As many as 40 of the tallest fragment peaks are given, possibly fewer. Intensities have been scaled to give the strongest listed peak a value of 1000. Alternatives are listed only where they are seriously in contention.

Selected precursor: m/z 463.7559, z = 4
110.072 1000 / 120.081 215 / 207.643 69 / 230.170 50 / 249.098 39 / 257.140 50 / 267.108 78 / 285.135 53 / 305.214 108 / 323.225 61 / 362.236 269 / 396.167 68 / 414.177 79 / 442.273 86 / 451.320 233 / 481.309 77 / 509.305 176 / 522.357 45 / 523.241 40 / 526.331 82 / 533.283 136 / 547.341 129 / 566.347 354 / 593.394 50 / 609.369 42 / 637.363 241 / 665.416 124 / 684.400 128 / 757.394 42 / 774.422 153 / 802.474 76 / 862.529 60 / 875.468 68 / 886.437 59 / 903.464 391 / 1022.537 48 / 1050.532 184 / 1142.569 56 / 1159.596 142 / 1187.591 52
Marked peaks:
  451.320 y1 +K(+304.21)
  566.347 y2 +N(+0.98)
  665.416 y3 +V
  802.474 y4 +H
  362.236 b1 +(+304.21)-G
  509.305 b2 +F
  637.363 b3 +Q
  774.422 b4 +H
  903.464 b5 +E
  1050.532 b6 +F
  1187.591 b7 +H
  757.394 b4-NH3
  886.437 b5-NH3
  481.309 a2
  609.369 a3
  875.468 a5
  1022.537 a6
  1159.596 a7
  249.098 int HE-H2O
  257.140 int FH-CO
  267.108 int HE
  285.135 int FH
  396.167 int HEF-H2O
  414.177 int HEF
  110.072 imm. H
  120.081 imm. F
  305.214 whole tag
Peptide candidates:
  (+304.21)-GFQHEFHVN(+0.98)K(+304.21)	very strong
Monoisotopic mass: 1850.9925 Da; Precursor error: +1.1 ppm; Intensity explained: 82%; Order taken from the database: none

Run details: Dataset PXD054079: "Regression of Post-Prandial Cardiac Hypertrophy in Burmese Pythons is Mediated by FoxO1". The sample was obtained from Python bivittatus. Conditions of this sample: material: heart ventricle tissue; mixed: pooled feeding timepoints (TMT multiplex). Enzyme used for proteolysis: trypsin. Instrument: Q Exactive HF-X. Multiply charged fragments may be listed at their singly charged m/z, since the data were charge-deconvoluted.